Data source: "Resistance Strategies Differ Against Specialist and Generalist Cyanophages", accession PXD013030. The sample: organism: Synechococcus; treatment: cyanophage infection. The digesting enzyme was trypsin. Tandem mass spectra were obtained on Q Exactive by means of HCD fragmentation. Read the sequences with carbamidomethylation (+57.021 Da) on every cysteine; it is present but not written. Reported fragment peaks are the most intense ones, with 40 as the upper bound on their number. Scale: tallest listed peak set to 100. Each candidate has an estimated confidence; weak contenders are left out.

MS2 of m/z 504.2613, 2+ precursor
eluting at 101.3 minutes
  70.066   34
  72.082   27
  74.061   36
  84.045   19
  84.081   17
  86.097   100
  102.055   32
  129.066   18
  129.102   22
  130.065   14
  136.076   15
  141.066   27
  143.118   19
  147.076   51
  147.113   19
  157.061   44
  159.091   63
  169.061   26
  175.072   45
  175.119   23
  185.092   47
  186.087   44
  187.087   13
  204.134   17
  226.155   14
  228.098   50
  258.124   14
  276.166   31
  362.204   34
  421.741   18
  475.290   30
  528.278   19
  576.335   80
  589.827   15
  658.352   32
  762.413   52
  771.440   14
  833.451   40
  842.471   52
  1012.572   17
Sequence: SSAWTLGTGK (99%)
Theoretical neutral mass: 1006.5084 Da | Bond coverage: 7 of 9 | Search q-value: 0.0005 | Precursor neutral mass: 1006.508 Da | Order not fixed by the main ion series: G7-T8
Marked peaks:
mz,ion
86.097,Imm-L/I
576.335,y6
159.091,Imm-W
762.413,y7
147.076,a2
228.098,b3-H2O
175.072,b2
157.061,b2-H2O
833.451,y8
74.061,Imm-T
362.204,y4
475.290,y5
129.102,y1-H2O
147.113,y1
204.134,y2
84.081,Imm-K-NH3
258.124,internal-AW